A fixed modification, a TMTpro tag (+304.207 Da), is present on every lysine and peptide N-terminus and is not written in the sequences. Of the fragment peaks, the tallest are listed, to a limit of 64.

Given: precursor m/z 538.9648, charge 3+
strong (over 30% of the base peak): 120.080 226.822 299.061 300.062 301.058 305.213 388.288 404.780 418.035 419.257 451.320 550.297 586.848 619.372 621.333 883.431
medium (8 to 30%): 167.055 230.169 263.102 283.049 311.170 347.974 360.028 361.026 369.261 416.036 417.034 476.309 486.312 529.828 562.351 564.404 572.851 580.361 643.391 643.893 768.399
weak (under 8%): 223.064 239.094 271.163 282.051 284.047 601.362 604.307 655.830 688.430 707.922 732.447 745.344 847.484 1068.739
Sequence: NMAFDLGE[Dehydrated]K, probability 0.70
Observed mass: 1613.873 Da
Peak assignments:
451.320,y1
562.351,y2
619.372,y3
847.484,y5
419.257,b1
550.297,b2
621.333,b3
768.399,b4
883.431,b5
601.362,y3-H2O
604.307,b3-NH3
120.080,imm. F
305.213,tag ion

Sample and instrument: Peptides were produced with trypsin as the protease. Instrument = Orbitrap Fusion Lumos.